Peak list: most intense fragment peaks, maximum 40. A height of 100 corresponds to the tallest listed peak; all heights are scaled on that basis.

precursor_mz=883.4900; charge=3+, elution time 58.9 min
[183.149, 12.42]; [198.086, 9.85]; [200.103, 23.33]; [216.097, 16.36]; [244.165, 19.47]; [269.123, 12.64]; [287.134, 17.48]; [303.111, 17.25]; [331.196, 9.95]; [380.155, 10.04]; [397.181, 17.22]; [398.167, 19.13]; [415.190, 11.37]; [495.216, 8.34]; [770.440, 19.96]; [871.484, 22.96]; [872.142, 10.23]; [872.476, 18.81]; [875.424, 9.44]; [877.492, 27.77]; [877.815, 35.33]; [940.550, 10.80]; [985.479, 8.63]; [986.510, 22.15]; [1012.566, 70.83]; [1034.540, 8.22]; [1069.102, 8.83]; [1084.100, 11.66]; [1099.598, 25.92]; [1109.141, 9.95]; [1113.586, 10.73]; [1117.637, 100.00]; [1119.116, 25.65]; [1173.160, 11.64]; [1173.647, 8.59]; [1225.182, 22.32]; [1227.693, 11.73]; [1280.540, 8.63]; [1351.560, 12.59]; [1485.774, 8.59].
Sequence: QASQPLPSIIKEEKLDTPIASASPK [99%]
PTMs: none
Monoisotopic mass: 2647.4432 Da
Precursor mass error: +1.9 ppm
Explained intensity: 74%
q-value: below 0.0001
Ion assignments:
internal SQ-H2O 198.09
b2 200.10
internal SQ 216.10
y2 244.17
b3-H2O 269.12
b3 287.13
y3 331.20
b4-H2O 397.18
b4-NH3 398.17
b4 415.19
b5-NH3 495.22
y8 770.44
y9 871.48
precursor-H2O+++ 877.49
precursor-NH3+++ 877.82
y10 986.51
y19++ 1012.57
y20++ 1069.10
y11 1099.60
y21++ 1117.64
y22-NH3++ 1173.16
y23++ 1225.18
y12 1227.69
y14 1485.77

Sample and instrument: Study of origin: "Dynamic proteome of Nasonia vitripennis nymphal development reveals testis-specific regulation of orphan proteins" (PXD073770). The sample comes from Nasonia vitripennis. Digestion enzyme: trypsin. What were the spectra measured on? Q Exactive HF.